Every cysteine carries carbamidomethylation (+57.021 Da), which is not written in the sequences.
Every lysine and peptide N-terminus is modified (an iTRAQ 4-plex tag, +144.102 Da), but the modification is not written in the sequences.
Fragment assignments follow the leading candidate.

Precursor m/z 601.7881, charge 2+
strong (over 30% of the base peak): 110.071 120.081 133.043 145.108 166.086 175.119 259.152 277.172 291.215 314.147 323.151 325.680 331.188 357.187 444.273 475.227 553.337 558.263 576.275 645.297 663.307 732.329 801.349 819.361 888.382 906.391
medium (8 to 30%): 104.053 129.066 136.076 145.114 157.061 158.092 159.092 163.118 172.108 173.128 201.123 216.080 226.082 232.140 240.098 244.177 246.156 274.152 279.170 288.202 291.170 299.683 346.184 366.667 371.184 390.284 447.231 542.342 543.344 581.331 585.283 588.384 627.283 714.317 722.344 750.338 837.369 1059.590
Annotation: b3 475.227; imm F 120.081; b5-18 645.297; b8-18 906.391; tag ion 145.108; y1 166.086; b4 576.275; b7-18 819.361; b5 663.307; b6-18 732.329; b4-18 558.263; b1 259.152; b6 750.338; y2 279.170; a3 447.231; b2 346.184; b7 837.369; a6 722.344
Candidate: NSETSSSSLF
Confidence: confident, 99%
Mods: only the fixed ones; Formula: C47[13C]3H79N12[15N]O21; Mass error: +2.7 ppm; Share of listed intensity explained: 42%; Taxon: Mus musculus; Observed mass: 1201.562 Da; Residues the ladder does not order: none

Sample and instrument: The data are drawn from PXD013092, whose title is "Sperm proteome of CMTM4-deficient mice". The material is from Mus musculus. The sample: material: sperm; itraq mix: Cmtm4 knockout and wild type. Digestion: trypsin. Note that the instrument was Q Exactive.